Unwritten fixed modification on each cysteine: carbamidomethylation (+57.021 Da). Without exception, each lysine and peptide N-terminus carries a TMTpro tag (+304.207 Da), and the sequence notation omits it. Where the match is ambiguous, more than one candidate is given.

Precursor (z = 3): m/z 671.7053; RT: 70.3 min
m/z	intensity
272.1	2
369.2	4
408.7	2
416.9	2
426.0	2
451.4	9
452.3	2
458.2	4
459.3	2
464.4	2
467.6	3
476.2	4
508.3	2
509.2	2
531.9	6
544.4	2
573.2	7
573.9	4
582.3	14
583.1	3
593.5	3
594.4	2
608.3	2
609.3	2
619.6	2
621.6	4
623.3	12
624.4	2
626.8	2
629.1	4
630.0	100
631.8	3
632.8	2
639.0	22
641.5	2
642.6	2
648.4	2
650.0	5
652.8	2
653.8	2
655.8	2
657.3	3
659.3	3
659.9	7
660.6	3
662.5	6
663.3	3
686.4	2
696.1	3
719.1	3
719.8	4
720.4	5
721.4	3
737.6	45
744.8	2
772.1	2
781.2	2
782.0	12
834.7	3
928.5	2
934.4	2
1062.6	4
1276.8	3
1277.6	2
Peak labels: 451.4 y1; 623.3 y3; 737.6 y4; 369.2 y4^2; 662.5 b3; 834.7 b5; 1062.6 b7; 582.3 b8^2; 1276.8 b9; 639.0 b9^2; 696.1 b10^2; 782.0 b12^2; 720.4 y4-NH3; 630.0 b9-H2O^2; 452.3 y1 iso1; 624.4 y3 iso1; 663.3 b3 iso1
Peptide call: DEIATVETINN[Deamidated]GK (95%)
Modified residues: deamidation on N11 | Chemical formula: C74[13C]14H147N17[15N]4O31 | Monoisotopic mass: 2012.0923 Da | Intensity explained: 66% | Cleavages seen: 7 of 12 | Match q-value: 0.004 | Source protein: 4-trimethylaminobutyraldehyde dehydrogenase (Aldh9a1, Q9JLJ2) | Species: Mus musculus | Precursor neutral mass: 2012.094 Da

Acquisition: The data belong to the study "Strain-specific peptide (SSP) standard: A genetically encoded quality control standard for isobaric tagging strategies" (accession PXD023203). Source species: Mus musculus. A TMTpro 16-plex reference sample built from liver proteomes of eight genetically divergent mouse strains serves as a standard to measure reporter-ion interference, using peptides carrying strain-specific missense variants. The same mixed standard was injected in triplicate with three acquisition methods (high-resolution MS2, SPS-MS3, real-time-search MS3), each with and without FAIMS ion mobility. Sample details: material: liver; mixed channels: liver from 8 mouse strains (129S1/SvImJ, A/J, C57BL/6J, CAST/EiJ, NOD/ShiLtJ, NZO/HlLtJ, PWK/PhJ, WSB/EiJ). Protein digestion was performed with trypsin. MS instrument: Orbitrap Eclipse | fragmentation: CID. Fragment m/z values are accurate only to about 0.5.